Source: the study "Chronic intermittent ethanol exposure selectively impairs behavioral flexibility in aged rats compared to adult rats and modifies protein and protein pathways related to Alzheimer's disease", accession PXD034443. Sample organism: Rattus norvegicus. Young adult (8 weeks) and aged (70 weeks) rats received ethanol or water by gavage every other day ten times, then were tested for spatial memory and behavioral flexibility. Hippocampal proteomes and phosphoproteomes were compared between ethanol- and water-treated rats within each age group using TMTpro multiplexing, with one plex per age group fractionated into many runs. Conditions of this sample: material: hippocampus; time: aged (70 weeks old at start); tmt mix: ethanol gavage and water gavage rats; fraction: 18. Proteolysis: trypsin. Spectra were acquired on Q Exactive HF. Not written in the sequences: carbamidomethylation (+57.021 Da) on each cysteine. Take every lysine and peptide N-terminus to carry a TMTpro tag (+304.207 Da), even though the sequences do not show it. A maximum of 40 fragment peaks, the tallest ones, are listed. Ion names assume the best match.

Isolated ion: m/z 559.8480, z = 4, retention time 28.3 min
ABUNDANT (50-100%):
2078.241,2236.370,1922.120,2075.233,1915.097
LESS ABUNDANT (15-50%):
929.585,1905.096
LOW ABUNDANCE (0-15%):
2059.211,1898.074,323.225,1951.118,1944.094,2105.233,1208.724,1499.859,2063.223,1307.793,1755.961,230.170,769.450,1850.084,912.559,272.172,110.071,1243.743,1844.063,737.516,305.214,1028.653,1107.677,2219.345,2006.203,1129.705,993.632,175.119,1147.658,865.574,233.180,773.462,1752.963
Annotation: y1 +R at 175.12, y2 +P at 272.17, y5 +PQK at 929.59, y6 +V at 1028.65, y7 +T at 1129.71, y8 +N at 1243.74, y10 +QQ at 1499.86, b1 +K at 737.52, b2 +Q at 865.57, b3 +Q at 993.63, b4 +N at 1107.68, b5 +T at 1208.72, b6 +V at 1307.79, y5-17 at 912.56, precursor at 2236.37, intact tag at 305.21
Leading candidate: KQQNTVPQKPR [99%]
Formula: C80[13C]21H173N23[15N]6O26 | Monoisotopic mass: 2235.3633 Da | Error: -0.2 ppm | Protein: Polymerase delta-interacting protein 3 (Poldip3, A6HT84) | Neutral mass: 2235.363 Da | Order not shown by the fragments: P7-K9